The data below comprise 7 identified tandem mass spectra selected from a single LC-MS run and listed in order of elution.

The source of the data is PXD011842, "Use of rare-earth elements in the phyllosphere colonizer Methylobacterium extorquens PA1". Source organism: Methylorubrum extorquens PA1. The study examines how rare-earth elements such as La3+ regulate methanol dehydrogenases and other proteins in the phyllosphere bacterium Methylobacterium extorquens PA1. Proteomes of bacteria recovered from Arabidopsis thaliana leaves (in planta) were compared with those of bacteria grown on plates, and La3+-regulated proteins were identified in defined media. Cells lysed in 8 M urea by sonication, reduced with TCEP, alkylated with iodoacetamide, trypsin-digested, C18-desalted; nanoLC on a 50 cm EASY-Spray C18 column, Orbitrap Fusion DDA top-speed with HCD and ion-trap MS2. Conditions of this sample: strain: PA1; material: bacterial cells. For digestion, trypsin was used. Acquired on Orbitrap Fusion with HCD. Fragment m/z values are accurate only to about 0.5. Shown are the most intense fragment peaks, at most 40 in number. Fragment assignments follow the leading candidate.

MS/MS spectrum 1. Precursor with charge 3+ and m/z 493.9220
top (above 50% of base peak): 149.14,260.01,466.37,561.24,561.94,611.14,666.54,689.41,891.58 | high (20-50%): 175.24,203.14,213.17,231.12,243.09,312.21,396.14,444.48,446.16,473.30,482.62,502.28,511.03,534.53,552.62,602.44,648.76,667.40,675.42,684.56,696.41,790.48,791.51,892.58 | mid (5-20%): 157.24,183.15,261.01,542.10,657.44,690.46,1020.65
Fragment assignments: 175.24: y1+ +R, 473.30: y4+ +GLK, 602.44: y5+ +E, 689.41: y6+ +S, 790.48: y7+ +T, 891.58: y8+ +T, 446.16: y8++, 1020.65: y9+ +E, 511.03: y9++, 561.24: y10++ +T, 611.14: y11++ +V, 260.01: b2+ +MQ, 157.24: y1-H2O+, 243.09: b2-NH3+, 396.14: b7++ or y7++, 690.46: y6+ isotope, 892.58: y8+ isotope
Putative peptide: MQVTETTSEGLKR (confident)

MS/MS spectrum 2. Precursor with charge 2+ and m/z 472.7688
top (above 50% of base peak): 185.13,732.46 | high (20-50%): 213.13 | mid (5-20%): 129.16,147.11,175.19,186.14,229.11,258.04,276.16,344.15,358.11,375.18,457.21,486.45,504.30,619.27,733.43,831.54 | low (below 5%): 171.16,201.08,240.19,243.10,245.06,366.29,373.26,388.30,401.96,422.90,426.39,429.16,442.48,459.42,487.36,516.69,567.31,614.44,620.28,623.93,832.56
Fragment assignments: 147.11: y1+ +K, 276.16: y2+ +E, 375.18: y3+ +V, 504.30: y4+ +E, 619.27: y5+ +D, 732.46: y6+ +L, 831.54: y7+ +V, 213.13: b2+ +LV, 129.16: y1-H2O+, 185.13: a2+, 620.28: y5+ isotope, 733.43: y6+ isotope, 832.56: y7+ isotope
Putative peptide: LVLDEVEK (confident)

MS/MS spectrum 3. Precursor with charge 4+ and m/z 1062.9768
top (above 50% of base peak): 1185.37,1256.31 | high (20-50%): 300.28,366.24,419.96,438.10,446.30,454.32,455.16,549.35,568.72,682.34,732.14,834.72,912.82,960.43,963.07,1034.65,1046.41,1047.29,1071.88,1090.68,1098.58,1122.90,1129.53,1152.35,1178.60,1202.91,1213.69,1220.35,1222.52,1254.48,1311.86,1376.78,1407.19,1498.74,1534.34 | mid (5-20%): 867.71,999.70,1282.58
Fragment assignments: 419.96: y3+ +NMR, 549.35: y4+ +E, 438.10: y7++ +DLP, 1098.58: y9+ +HS, 1213.69: y10+ +D, 834.72: y14++, 960.43: y16++ +HD, 1220.35: y21++, 1046.41: y28+++, 1122.90: y31+++ +TGA, 1222.52: y33+++ +LW, 1498.74: b16+, 454.32: b6-H2O+, 455.16: b6-NH3+, 1282.58: b26-H2O++
Putative peptide: QGGTGAILWTGAAANEIQAMDAMAHDAGYYDHSDLPENMR (probable)

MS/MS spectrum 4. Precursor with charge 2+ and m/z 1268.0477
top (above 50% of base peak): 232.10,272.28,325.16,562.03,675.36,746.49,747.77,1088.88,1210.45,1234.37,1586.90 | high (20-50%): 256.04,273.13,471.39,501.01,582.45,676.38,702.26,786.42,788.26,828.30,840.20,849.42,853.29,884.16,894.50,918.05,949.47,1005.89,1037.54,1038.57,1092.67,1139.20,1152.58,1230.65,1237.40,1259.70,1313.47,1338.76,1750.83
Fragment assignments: 272.28: y2+ +PR, 675.36: y5+ +GC[Carbamidomethyl]W, 746.49: y6+ +A, 1037.54: y8+ +YQ, 1152.58: y9+ +D, 1338.76: y10+ +W, 1586.90: y12+ +TF, 232.10: b2+ +AC[Carbamidomethyl], 786.42: b8+, 949.47: b9+ +Y
Putative peptide: AC[Carbamidomethyl]EPSAGLYTFWDYQAGC[Carbamidomethyl]WPR (probable)

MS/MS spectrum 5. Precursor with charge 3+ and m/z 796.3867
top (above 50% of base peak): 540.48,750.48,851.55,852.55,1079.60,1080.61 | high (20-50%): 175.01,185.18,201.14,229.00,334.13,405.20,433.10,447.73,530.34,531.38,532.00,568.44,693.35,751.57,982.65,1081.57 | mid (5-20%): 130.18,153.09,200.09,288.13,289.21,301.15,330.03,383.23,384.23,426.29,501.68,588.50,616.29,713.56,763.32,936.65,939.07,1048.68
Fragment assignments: 175.01: y1+ +R, 288.13: y2+ +L, 201.14: y3++ +L, 530.34: y4+ +E, 693.35: y5+ +Y, 750.48: y6+ +G, 851.55: y7+ +T, 426.29: y7++, 982.65: y8+ +M, 1079.60: y9+ +P, 540.48: y9++, 334.13: b3+ +YGL, 433.10: b4+ +V, 1048.68: b9+, 383.23: y3-H2O+, 405.20: a4+, 751.57: y6+ isotope, 852.55: y7+ isotope
Putative peptide: YGLVISDWNMEPMTGYELLR (confident)

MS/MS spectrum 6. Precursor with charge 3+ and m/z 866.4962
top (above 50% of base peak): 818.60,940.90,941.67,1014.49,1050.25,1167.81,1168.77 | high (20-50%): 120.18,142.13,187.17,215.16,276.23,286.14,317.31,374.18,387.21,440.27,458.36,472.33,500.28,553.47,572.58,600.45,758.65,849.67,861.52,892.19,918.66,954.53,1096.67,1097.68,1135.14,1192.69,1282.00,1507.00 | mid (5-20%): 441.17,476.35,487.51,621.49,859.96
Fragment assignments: 317.31: y3+ +AVK, 758.65: y7+, 1096.67: y11+, 1167.81: y12+ +A, 1507.00: y15+ +LLL, 892.19: y17++ +YL, 940.90: y18++ +P, 1014.49: y19++ +F, 1135.14: y22++ +GLA, 215.16: b2+ +LT, 387.21: b4+ +DG, 500.28: b5+ +L, 286.14: b6++ +A, 553.47: b6-H2O+, 187.17: a2+, 120.18: imm. F, 1097.68: y11+ isotope, 1168.77: y12+ isotope
Putative peptide: LTDGLAFPYLLLLASGGHTQLVAVK (confident)

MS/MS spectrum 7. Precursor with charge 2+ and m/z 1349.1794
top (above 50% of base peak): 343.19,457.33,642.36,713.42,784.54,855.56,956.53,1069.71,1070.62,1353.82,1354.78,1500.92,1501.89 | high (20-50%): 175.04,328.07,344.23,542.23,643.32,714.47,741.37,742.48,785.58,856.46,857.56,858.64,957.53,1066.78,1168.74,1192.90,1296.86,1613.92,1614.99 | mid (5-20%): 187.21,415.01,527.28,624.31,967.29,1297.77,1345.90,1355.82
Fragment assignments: 175.04: y1+ +R, 343.19: y3+ +PA, 457.33: y4+ +N, 713.42: y7+ +AGQ, 784.54: y8+ +A, 855.56: y9+ +A, 956.53: y10+ +T, 1069.71: y11+ +L, 1168.74: y12+ +V, 1296.86: y13+ +Q, 1353.82: y14+ +G, 1500.92: y15+ +F, 1613.92: y16+ +I, 527.28: b6+, 741.37: b8+ +DV, 624.31: b7-H2O+, 642.36: b7+ or y6+, 785.58: y8+ isotope, 957.53: y10+ isotope, 1070.62: y11+ isotope, 1297.77: y13+ isotope
Putative peptide: AGVSPDDVDEVIFGQVLTAAAGQNPAR (confident)